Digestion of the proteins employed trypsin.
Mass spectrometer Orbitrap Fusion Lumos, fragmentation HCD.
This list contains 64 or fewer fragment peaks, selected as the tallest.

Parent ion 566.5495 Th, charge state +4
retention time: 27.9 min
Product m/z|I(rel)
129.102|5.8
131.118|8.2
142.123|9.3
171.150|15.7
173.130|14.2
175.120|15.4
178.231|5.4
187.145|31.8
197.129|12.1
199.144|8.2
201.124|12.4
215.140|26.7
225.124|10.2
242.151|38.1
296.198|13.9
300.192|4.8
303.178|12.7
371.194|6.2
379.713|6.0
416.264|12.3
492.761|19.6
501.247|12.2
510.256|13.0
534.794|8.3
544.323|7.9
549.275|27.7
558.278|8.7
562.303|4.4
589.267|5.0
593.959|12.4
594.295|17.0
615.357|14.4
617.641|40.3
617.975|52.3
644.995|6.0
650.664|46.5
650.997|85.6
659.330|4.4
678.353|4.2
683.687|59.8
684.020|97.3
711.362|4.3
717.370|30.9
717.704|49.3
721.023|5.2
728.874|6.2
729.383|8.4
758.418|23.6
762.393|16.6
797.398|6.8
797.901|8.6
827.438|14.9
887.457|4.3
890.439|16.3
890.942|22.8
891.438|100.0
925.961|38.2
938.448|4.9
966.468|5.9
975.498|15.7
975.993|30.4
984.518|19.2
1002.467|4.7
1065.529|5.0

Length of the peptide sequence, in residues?
20 residues long.

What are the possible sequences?
1) ITVVAGEHNTEKPEPTEQKR (confidence 99%)

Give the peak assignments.
175.12 is y1 | 187.15 is a2 | 197.13 is b2-H2O | 215.14 is b2 | 296.20 is b3-H2O | 300.19 is internal TVV | 379.71 is y6^2+ | 492.76 is y8^2+ | 593.96 is y15^3+ | 594.30 is y15^3+ iso1 | 617.64 is y16^3+ | 617.98 is y16^3+ iso1 | 650.66 is y17^3+ | 651.00 is y17^3+ iso1 | 683.69 is y18^3+ | 684.02 is y18^3+ iso1 | 717.37 is y19^3+ | 717.70 is y19^3+ iso1 | 728.87 is y12^2+ | 758.42 is y6 | 887.46 is y7 | 890.44 is y15^2+ | 890.94 is y15^2+ iso1 | 925.96 is y16^2+ | 975.50 is y17^2+ | 975.99 is y17^2+ iso1 | 984.52 is y8
Another precursor seems to contribute: LQEM(ox)AQIQR (2+, m/z 566.80): 242.15 is b2 | 303.18 is y2 | 371.19 is b3 | 416.26 is y3 | 544.32 is y4 | 589.27 is b5 | 615.36 is y5 | 762.39 is y6 | 891.44 is y7